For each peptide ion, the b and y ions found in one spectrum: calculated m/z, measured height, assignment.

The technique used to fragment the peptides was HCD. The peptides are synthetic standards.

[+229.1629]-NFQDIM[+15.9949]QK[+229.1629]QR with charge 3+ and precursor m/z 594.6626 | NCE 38
175.1190	44	y1
303.1775	6	y2
330.7213	4	y3++
344.2131	33	b1
394.7506	15	y4++
468.2683	2	y5++
491.2816	21	b2
524.8104	54	y6++
619.3401	15	b3
660.4354	2	y3
719.8873	4	y9++
734.3671	100	b4
740.4052	4	b8++
788.4940	2	y4
804.4344	6	b9++
847.4511	8	b5

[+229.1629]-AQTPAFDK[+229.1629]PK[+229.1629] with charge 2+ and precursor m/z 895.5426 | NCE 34
301.2073	43	b1
376.2757	23	y1
429.2659	72	b2
473.3285	67	y2
530.3136	82	b3
630.8895	34	y7++
659.3820	19	b8++
698.4034	9	b5
707.9084	6	b9++
745.4426	6	y9++
830.5864	100	y3
845.4719	8	b6
945.6133	9	y4
960.4988	92	b7
1092.6818	9	y5
1163.7189	7	y6
1260.7716	89	y7
1317.7567	21	b8
1361.8193	24	y8

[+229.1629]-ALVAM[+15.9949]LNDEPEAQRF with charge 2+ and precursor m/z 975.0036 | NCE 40
166.0863	2	y1
301.2073	100	b1
322.1874	5	y2
414.2914	100	b2
450.2459	5	y3
513.3598	64	b3
521.2831	28	y4
584.3969	45	b4
650.3256	2	y5
731.4323	3	b5
747.3784	58	y6
876.4210	46	y7
991.4479	4	y8
1073.5863	1	b8
1105.4908	5	y9
1218.5750	6	y10

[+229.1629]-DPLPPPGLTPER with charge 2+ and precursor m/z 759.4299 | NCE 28
175.1190	10	y1
345.1971	100	b1
401.2143	3	y3
433.7402	2	y8++
442.2499	6	b2
482.2665	10	y9++
502.2620	1	y4
555.3340	51	b3
652.3867	5	b4
769.4203	3	y7
866.4730	8	y8
963.5258	42	y9
1016.5978	3	b8
1117.6455	5	b9
1173.6626	51	y11
1343.7408	5	b11

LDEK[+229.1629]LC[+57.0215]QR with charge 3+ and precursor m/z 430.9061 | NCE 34
175.1190	8	y1
229.1183	17	b2
303.1775	8	y2
358.1609	1	b3
358.2130	3	b4++
463.2082	24	y3
467.2787	28	y5++
531.8000	63	y6++
576.2922	20	y4
589.3135	100	y7++
715.4188	4	b4